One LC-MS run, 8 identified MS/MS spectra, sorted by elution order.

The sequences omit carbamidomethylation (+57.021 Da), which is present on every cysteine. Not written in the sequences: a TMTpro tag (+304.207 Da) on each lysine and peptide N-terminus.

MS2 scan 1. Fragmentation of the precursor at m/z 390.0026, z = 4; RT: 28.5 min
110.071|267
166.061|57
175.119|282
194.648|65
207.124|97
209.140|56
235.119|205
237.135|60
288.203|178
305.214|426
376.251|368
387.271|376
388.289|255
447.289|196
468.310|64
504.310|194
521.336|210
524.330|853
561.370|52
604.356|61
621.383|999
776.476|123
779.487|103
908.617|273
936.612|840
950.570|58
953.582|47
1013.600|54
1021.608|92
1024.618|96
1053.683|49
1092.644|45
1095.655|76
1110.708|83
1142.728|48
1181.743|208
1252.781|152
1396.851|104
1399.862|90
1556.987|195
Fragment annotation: 175.119 [y_1], 288.203 [y_2], 387.271 [y_3], 524.330 [y_4], 621.383 [y_5], 1053.683 [y_6], 1110.708 [y_7], 1181.743 [y_8], 376.251 [b_1], 447.289 [b_2], 504.310 [b_3], 936.612 [b_4], 604.356 [y_5-NH3], 908.617 [a_4], 1556.987 [precursor], 207.124 [internal-PH-CO], 209.140 [internal-HV-CO], 235.119 [internal-PH], 237.135 [internal-HV], 561.370 [internal-AGK], 110.071 [immonium H], 305.214 [tag ion]
Call: AAGKPHVLR (confidence 0.99)

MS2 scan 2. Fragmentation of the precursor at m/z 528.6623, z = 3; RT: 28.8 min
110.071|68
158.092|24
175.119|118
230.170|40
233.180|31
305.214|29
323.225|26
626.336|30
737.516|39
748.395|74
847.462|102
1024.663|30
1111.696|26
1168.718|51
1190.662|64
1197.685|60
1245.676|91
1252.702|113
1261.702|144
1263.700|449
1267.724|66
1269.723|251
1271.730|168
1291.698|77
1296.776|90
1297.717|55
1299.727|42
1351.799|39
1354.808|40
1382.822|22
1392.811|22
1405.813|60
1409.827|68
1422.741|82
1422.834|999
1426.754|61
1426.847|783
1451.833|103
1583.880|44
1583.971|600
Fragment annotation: 175.119 [y_1], 748.395 [y_7], 847.462 [y_8], 737.516 [b_1], 1024.663 [b_4], 1111.696 [b_5], 1168.718 [b_6], 1296.776 [b_7], 158.092 [y_1-NH3], 1583.971 [precursor], 305.214 [tag ion]
Call: KVSTSGQIR (confidence 0.90)

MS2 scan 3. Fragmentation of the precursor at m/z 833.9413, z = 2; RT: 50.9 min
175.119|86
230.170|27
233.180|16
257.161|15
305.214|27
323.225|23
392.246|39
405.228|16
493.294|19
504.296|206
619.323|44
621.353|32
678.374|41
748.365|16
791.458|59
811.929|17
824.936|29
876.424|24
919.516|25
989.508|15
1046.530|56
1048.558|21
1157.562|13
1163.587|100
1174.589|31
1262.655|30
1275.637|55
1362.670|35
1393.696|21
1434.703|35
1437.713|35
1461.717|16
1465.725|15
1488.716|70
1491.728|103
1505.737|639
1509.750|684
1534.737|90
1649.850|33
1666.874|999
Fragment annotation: 175.119 [y_1], 405.228 [y_3], 504.296 [y_4], 619.323 [y_5], 748.365 [y_6], 876.424 [y_7], 989.508 [y_8], 1046.530 [y_9], 1174.589 [y_10], 1275.637 [y_11], 392.246 [b_1], 493.294 [b_2], 621.353 [b_3], 678.374 [b_4], 791.458 [b_5], 919.516 [b_6], 1048.558 [b_7], 1163.587 [b_8], 1262.655 [b_9], 1393.696 [b_10], 257.161 [y_2-NH3], 1157.562 [y_10-NH3], 824.936 [precursor-H2O^2+], 1666.874 [precursor], 305.214 [tag ion]
Call: STQGLQEDVMVR (confidence 0.99)

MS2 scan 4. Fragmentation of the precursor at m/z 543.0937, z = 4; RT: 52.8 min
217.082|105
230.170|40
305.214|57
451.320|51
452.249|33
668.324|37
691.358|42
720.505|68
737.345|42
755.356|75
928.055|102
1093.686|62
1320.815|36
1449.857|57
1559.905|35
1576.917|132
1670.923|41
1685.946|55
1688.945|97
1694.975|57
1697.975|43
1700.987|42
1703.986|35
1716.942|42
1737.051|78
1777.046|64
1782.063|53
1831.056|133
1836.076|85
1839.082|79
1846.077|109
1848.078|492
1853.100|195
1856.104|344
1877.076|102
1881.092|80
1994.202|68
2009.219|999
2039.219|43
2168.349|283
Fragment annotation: 451.320 [y_1], 720.505 [y_3], 1093.686 [b_4], 1320.815 [b_6], 1449.857 [b_7], 305.214 [tag ion]
Call: LKNELNELRK (confidence 0.90)

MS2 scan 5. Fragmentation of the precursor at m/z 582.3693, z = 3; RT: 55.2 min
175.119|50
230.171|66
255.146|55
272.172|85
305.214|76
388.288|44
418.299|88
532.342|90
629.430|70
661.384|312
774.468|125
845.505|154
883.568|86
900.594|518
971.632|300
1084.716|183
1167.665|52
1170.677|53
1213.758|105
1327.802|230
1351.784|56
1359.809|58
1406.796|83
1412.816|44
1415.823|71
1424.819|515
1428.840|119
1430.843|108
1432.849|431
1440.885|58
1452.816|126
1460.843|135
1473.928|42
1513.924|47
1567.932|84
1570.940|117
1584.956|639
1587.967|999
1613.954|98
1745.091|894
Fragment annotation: 175.119 [y_1], 272.172 [y_2], 900.594 [y_5], 971.632 [y_6], 1084.716 [y_7], 1213.758 [y_8], 1327.802 [y_9], 418.299 [b_1], 532.342 [b_2], 661.384 [b_3], 774.468 [b_4], 845.505 [b_5], 1473.928 [b_8], 255.146 [y_2-NH3], 883.568 [y_5-NH3], 1745.091 [precursor], 629.430 [internal-PVK], 305.214 [tag ion]
Call: LNELAPVKPR (confidence 0.99)

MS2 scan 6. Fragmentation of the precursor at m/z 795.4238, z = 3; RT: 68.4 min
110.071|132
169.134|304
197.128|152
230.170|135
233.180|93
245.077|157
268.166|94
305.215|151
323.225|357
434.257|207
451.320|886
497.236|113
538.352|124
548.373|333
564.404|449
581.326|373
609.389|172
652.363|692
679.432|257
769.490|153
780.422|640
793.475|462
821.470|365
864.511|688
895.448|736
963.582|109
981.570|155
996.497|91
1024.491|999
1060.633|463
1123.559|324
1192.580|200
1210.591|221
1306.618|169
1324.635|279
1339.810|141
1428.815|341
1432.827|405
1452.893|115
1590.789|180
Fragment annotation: 451.320 [y_1], 564.404 [y_2], 679.432 [y_3], 793.475 [y_4], 864.511 [y_5], 963.582 [y_6], 1060.633 [y_7], 434.257 [b_1], 581.326 [b_2], 652.363 [b_3], 780.422 [b_4], 895.448 [b_5], 1024.491 [b_6], 1123.559 [b_7], 1210.591 [b_8], 1324.635 [b_9], 1192.580 [b_8-H2O], 1306.618 [b_9-H2O], 996.497 [a_6], 169.134 [internal-PV-CO], 197.128 [internal-PV], 245.077 [internal-DE], 268.166 [internal-PVA], 497.236 [internal-PVAND], 305.215 [tag ion]
Call: EFAQDEVSNPVANDIK (confidence 0.99)

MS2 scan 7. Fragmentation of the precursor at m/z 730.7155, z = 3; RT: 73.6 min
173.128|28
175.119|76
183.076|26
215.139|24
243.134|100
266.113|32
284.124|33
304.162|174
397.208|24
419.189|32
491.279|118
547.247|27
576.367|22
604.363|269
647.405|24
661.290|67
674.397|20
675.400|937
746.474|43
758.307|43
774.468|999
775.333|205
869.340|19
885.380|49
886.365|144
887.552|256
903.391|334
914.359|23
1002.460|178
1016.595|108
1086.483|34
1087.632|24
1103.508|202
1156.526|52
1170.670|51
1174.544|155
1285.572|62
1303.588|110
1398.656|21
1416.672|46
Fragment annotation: 175.119 [y_1], 304.162 [y_2], 419.189 [y_3], 547.247 [y_4], 661.290 [y_5], 775.333 [y_6], 903.391 [y_7], 1002.460 [y_8], 1103.508 [y_9], 1174.544 [y_10], 1303.588 [y_11], 1416.672 [y_12], 491.279 [b_2], 604.363 [b_3], 675.400 [b_4], 774.468 [b_5], 887.552 [b_6], 1016.595 [b_7], 1087.632 [b_8], 758.307 [y_6-NH3], 885.380 [y_7-H2O], 886.365 [y_7-NH3], 1086.483 [y_9-NH3], 1156.526 [y_10-H2O], 1285.572 [y_11-H2O], 1398.656 [y_12-H2O], 1170.670 [b_9-H2O], 576.367 [a_3], 647.405 [a_4], 746.474 [a_5], 215.139 [internal-EI-CO], 243.134 [internal-EI]
Call: GEIAVLEATVQNNQDER (confidence 0.99)

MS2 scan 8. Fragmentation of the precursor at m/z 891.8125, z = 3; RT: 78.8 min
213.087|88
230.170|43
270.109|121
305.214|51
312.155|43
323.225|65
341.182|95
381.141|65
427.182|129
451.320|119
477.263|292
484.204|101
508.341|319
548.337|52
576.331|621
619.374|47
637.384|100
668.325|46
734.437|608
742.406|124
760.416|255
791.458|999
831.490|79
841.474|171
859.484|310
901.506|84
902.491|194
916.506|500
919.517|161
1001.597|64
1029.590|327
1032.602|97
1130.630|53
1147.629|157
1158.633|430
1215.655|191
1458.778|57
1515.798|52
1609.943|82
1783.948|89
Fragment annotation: 451.320 [y_1], 508.341 [y_2], 637.384 [y_3], 734.437 [y_4], 791.458 [y_5], 919.517 [y_6], 1032.602 [y_7], 1147.629 [y_8], 1458.778 [y_11], 1515.798 [y_12], 477.263 [b_2], 576.331 [b_3], 760.416 [b_5], 859.484 [b_6], 916.506 [b_7], 1029.590 [b_8], 1158.633 [b_9], 1215.655 [b_10], 619.374 [y_3-H2O], 901.506 [y_6-H2O], 902.491 [y_6-NH3], 742.406 [b_5-H2O], 841.474 [b_6-H2O], 548.337 [a_3], 831.490 [a_6], 1001.597 [a_8], 213.087 [internal-PD], 270.109 [internal-GPD], 312.155 [internal-DVP], 341.182 [internal-PSVG], 427.182 [internal-PDVD], 668.325 [internal-PDVDLQ], 305.214 [tag ion]
Call: GDVPSVGLEGPDVDLQGPEGK (confidence 0.99)

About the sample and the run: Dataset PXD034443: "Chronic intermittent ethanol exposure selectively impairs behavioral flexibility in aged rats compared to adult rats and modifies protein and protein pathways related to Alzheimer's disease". Organism: Rattus norvegicus. Conditions of this sample: material: hippocampus; time: aged (70 weeks old at start); tmt mix: ethanol gavage and water gavage rats; fraction: 15. The proteins underwent trypsin digestion. The data come from Q Exactive HF.